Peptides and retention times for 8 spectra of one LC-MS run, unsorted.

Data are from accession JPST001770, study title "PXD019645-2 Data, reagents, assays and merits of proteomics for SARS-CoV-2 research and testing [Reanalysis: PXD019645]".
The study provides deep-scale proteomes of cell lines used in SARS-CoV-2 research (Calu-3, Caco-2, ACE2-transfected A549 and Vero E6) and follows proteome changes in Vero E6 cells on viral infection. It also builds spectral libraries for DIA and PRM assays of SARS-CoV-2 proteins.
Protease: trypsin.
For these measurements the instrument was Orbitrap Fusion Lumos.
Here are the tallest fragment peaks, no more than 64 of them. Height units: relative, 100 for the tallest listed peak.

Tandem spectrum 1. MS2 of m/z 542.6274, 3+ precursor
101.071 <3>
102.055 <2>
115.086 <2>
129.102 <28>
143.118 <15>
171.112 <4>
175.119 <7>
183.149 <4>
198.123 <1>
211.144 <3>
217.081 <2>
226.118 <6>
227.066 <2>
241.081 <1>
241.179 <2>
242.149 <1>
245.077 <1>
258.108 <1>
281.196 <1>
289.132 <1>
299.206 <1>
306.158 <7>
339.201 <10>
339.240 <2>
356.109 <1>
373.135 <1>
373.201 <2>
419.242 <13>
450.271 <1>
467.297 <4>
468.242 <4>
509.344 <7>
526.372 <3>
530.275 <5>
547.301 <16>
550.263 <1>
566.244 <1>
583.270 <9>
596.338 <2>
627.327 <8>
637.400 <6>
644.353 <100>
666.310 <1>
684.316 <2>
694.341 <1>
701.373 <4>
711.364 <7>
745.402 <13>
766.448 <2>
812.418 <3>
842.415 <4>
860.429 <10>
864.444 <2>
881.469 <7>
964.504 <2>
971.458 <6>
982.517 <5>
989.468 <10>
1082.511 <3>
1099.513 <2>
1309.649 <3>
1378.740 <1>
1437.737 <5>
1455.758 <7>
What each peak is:
175.12 → y1 +R
306.16 → y2 +M
419.24 → y3 +L
547.30 → y4 +Q
644.35 → y5 +P
745.40 → y6 +T
373.20 → y6^2
860.43 → y7 +D
989.47 → y8 +E
1455.76 → y12
171.11 → b2 +GL
299.21 → b3 +K
509.34 → b5 +PL
637.40 → b6 +Q
766.45 → b7 +E
881.47 → b8 +D
982.52 → b9 +T
289.13 → y2-NH3
530.28 → y4-NH3
627.33 → y5-NH3
842.42 → y7-H2O
971.46 → y8-H2O
1099.51 → y9-H2O
550.26 → y9-H2O^2
1309.65 → y11-H2O
1437.74 → y12-H2O
281.20 → b3-H2O
864.44 → b8-NH3
964.50 → b9-H2O
143.12 → a2
183.15 → int PL-CO
198.12 → int PQ-CO
211.14 → int PL
217.08 → int DT
226.12 → int PQ
227.07 → int ED-H2O
242.15 → int LQ
245.08 → int ED
258.11 → int QE
339.20 → int PLQ
339.24 → int LKP
373.14 → int QED
467.30 → int KPLQ
468.24 → int PLQE
583.27 → int PLQED
684.32 → int PLQEDT
101.07 → imm Q
102.06 → imm E
Hits:
1. GLKPLQEDTPQLMR 0.99
Recorded at 9.1 min

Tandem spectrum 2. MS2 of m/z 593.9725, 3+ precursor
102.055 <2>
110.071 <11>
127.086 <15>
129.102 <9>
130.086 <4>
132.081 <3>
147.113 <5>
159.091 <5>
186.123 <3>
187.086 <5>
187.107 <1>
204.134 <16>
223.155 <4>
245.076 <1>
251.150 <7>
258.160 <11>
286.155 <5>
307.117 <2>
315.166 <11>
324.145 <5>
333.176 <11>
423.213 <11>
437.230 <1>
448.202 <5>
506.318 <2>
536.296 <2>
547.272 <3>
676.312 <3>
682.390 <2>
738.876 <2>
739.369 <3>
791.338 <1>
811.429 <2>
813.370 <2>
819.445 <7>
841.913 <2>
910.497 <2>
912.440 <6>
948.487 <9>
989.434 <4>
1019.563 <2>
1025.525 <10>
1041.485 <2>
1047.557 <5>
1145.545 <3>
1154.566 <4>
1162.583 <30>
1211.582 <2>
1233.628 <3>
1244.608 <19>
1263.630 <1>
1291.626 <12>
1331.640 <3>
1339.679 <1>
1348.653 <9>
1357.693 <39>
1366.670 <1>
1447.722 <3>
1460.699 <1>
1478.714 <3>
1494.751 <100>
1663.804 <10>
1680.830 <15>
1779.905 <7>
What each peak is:
147.11 → y1 +K
204.13 → y2 +G
333.18 → y3 +E
448.20 → y4 +D
547.27 → y5 +V
676.31 → y6 +E
791.34 → y7 +D
989.43 → y9 +PT
1145.55 → y10 +R
1244.61 → y11 +V
1357.69 → y12 +L
1494.75 → y13 +H
1680.83 → y14 +W
286.16 → b2 +VW
423.21 → b3 +H
536.30 → b4 +L
1233.63 → b10
1447.72 → b12 +VD
129.10 → y1-H2O
130.09 → y1-NH3
186.12 → y2-H2O
187.11 → y2-NH3
315.17 → y3-H2O
1339.68 → y12-H2O
738.88 → y13-H2O^2
739.37 → y13-NH3^2
1663.80 → y14-NH3
258.16 → a2
1779.91 → p
223.16 → int HL-CO
245.08 → int DE
251.15 → int HL
324.15 → int WH
437.23 → int WHL
506.32 → int HLVR
102.06 → imm E
110.07 → imm H
159.09 → imm W
Hits:
1. VWHLVRPTDEVDEGK 0.99
Recorded at 7.7 min

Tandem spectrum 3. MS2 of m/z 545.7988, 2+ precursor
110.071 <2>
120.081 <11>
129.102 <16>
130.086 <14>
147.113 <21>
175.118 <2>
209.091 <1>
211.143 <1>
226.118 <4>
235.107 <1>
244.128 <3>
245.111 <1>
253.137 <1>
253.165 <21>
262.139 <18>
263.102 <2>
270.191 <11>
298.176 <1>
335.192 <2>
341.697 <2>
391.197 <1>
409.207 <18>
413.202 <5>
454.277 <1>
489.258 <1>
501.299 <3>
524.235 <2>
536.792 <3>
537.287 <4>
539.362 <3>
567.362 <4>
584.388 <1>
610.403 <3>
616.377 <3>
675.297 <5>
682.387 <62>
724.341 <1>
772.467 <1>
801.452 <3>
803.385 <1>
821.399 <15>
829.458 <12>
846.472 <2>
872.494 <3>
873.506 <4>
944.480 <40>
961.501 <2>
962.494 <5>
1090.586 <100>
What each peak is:
147.11 → y1 +K
262.14 → y2 +D
409.21 → y3 +F
524.24 → y4 +D
821.40 → y7 +PSL
489.26 → y8^2 +R
270.19 → b2 +LR
454.28 → b4 +PS
567.36 → b5 +L
682.39 → b6 +D
341.70 → b6^2
829.46 → b7 +F
944.48 → b8 +D
129.10 → y1-H2O
130.09 → y1-NH3
244.13 → y2-H2O
245.11 → y2-NH3
391.20 → y3-H2O
803.39 → y7-H2O
253.17 → b2-NH3
539.36 → a5
536.79 → p-H2O^2
537.29 → p-NH3^2
1090.59 → p
235.11 → int DF-CO
263.10 → int DF
298.18 → int PSL
413.20 → int PSLD
675.30 → int PSLDFD
120.08 → imm F
Hits:
1. LRPSLDFDK 0.99
Recorded at 7.6 min

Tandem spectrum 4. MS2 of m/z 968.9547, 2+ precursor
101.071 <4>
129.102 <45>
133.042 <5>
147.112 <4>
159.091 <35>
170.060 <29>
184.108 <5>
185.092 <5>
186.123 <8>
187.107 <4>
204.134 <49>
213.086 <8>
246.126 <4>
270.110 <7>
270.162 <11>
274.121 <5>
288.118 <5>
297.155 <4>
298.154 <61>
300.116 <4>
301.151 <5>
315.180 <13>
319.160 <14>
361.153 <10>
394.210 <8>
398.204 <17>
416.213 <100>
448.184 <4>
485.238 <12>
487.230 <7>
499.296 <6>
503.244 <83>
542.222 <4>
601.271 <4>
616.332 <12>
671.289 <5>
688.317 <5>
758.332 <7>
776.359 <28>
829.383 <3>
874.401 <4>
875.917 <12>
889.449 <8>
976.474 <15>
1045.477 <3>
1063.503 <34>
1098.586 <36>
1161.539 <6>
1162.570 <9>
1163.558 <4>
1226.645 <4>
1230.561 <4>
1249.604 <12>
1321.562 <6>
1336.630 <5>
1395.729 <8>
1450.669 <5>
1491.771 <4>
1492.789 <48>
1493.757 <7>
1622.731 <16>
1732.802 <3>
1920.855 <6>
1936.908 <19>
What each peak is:
147.11 → y1 +K
204.13 → y2 +G
319.16 → y3 +D
416.21 → y4 +P
503.24 → y5 +S
616.33 → y6 +I
776.36 → y7 +C(cam)
889.45 → y8 +L
976.47 → y9 +S
1063.50 → y10 +S
1162.57 → y11 +V
1249.60 → y12 +S
1336.63 → y13 +S
1450.67 → y14 +N
1622.73 → y16 +GD
875.92 → y17^2 +K
315.18 → b2 +WK
487.23 → b4 +GD
601.27 → b5 +N
874.40 → b8 +SSV
1161.54 → b11 +SSL
1321.56 → b12 +C(cam)
129.10 → y1-H2O
186.12 → y2-H2O
187.11 → y2-NH3
301.15 → y3-H2O
398.20 → y4-H2O
485.24 → y5-H2O
1732.80 → y17-H2O
298.15 → b2-NH3
1936.91 → p
185.09 → int SP
213.09 → int PD
246.13 → int LC(cam)-CO
270.11 → int PDG
274.12 → int LC(cam)
300.12 → int SPD
361.15 → int SLC(cam)
448.18 → int SSLC(cam)
133.04 → imm C(cam)
159.09 → imm W
Hits:
1. WKGDNSSVSSLC(cam)ISPDGK 0.99
Recorded at 8.5 min

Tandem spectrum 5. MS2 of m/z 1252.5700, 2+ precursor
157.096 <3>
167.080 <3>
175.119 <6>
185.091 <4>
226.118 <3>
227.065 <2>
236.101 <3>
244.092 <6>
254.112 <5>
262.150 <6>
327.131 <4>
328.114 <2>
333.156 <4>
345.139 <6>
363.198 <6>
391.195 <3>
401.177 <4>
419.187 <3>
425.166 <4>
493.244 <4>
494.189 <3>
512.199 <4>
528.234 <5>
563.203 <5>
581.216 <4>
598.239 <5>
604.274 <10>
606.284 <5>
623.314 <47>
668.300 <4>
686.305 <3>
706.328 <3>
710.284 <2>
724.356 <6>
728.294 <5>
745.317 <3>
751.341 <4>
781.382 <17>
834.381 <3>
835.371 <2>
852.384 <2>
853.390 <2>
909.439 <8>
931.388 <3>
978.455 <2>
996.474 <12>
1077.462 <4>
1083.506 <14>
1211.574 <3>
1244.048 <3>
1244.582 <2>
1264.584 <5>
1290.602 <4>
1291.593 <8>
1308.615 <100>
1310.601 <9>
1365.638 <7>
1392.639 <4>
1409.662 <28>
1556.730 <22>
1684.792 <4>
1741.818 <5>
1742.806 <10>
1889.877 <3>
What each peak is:
175.12 → y1 +R
262.15 → y2 +S
363.20 → y3 +T
623.31 → y5 +PY
724.36 → y6 +T
781.38 → y7 +G
909.44 → y8 +Q
996.47 → y9 +S
1083.51 → y10 +S
606.28 → y11^2 +Q
1308.62 → y12 +P
1409.66 → y13 +T
1556.73 → y14 +F
1684.79 → y15 +Q
1741.82 → y16 +G
244.09 → b2 +QD
345.14 → b3 +T
978.46 → y9-H2O
1290.60 → y12-H2O
1291.59 → y12-NH3
1392.64 → y13-NH3
834.38 → y15-NH3^2
227.07 → b2-NH3
327.13 → b3-H2O
328.11 → b3-NH3
425.17 → b4-NH3
512.20 → b5-NH3
598.24 → b6-H2O
745.32 → b7-H2O
1077.46 → b10-H2O
1244.05 → p-NH3^2
157.10 → int PS-CO
167.08 → int PS-H2O
185.09 → int PS
226.12 → int PQ
333.16 → int FGQ
604.27 → int PSSFGQ
1742.81 → y16+i
Hits:
1. QDTPSSFGQFTPQSSQGTPYTSR 0.99
Recorded at 10.5 min

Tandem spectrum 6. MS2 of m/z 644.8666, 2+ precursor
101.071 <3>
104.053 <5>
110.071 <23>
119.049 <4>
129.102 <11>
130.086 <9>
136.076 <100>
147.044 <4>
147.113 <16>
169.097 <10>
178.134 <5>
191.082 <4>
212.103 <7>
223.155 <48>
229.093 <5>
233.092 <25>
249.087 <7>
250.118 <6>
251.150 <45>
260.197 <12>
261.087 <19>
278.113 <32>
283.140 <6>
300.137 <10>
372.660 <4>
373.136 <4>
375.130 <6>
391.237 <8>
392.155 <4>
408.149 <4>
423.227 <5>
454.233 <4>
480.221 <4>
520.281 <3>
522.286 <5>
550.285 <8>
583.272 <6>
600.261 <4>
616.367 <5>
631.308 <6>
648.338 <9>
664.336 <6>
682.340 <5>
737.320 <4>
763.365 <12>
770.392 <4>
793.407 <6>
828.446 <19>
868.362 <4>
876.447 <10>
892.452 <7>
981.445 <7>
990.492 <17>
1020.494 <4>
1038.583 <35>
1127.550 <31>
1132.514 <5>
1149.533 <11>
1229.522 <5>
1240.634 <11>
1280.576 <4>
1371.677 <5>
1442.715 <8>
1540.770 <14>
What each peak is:
147.11 → y1 +K
616.37 → y5
828.45 → y7 +PD
1038.58 → y9 +PL
251.15 → b2 +HL
129.10 → y1-H2O
130.09 → y1-NH3
223.16 → a2
423.23 → int PLPD
583.27 → int PDLQE
682.34 → int PDLQEV
101.07 → imm Q
110.07 → imm H
Hits:
1. HLPLPDLQEVK 0.99
Recorded at 10.3 min

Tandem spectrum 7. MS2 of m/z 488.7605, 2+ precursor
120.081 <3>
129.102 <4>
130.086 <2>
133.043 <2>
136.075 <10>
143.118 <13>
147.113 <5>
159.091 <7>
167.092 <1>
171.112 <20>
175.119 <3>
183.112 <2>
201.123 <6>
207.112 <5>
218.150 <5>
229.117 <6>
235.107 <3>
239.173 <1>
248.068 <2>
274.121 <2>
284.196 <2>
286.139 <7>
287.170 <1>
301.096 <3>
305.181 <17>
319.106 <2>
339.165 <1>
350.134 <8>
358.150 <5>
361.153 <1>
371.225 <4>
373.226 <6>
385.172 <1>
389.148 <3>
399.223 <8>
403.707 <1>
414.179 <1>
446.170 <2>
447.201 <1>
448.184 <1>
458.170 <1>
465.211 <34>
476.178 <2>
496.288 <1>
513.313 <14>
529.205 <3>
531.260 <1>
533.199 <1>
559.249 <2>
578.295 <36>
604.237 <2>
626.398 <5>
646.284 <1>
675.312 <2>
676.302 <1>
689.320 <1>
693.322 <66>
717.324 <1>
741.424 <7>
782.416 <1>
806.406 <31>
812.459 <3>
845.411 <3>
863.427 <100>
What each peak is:
147.11 → y1 +K
218.15 → y2 +A
305.18 → y3 +S
465.21 → y4 +C(cam)
578.30 → y5 +I
693.32 → y6 +D
806.41 → y7 +L
403.71 → y7^2
863.43 → y8 +G
171.11 → b2 +LG
284.20 → b3 +L
399.22 → b4 +D
129.10 → y1-H2O
130.09 → y1-NH3
201.12 → y2-NH3
287.17 → y3-H2O
447.20 → y4-H2O
448.18 → y4-NH3
675.31 → y6-H2O
676.30 → y6-NH3
845.41 → y8-H2O
143.12 → a2
229.12 → int LD
248.07 → int C(cam)S
274.12 → int IC(cam)
286.14 → int GLD
301.10 → int C(cam)SA-H2O
319.11 → int C(cam)SA
361.15 → int IC(cam)S
389.15 → int DIC(cam)
476.18 → int DIC(cam)S
133.04 → imm C(cam)
Hits:
1. LGLDIC(cam)SAK 0.99
Recorded at 9.2 min

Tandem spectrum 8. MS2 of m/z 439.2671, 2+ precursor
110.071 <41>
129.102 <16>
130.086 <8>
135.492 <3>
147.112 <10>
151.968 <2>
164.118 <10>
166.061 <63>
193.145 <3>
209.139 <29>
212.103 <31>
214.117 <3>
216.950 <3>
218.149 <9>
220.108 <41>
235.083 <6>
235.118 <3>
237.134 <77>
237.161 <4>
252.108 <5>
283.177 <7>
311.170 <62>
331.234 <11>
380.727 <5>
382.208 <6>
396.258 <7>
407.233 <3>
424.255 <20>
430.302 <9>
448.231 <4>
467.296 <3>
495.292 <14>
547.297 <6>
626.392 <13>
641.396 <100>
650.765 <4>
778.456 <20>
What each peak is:
147.11 → y1 +K
218.15 → y2 +A
331.23 → y3 +L
430.30 → y4 +V
641.40 → y6 +PN
778.46 → y7 +H
237.13 → b2 +VH
448.23 → b4 +PN
547.30 → b5 +V
129.10 → y1-H2O
130.09 → y1-NH3
209.14 → a2
212.10 → int PN
214.12 → int NV
235.12 → int HP
311.17 → int PNV
424.26 → int PNVL
495.29 → int PNVLA
110.07 → imm H
Hits:
1. VHPNVLAK 0.99
Recorded at 3.8 min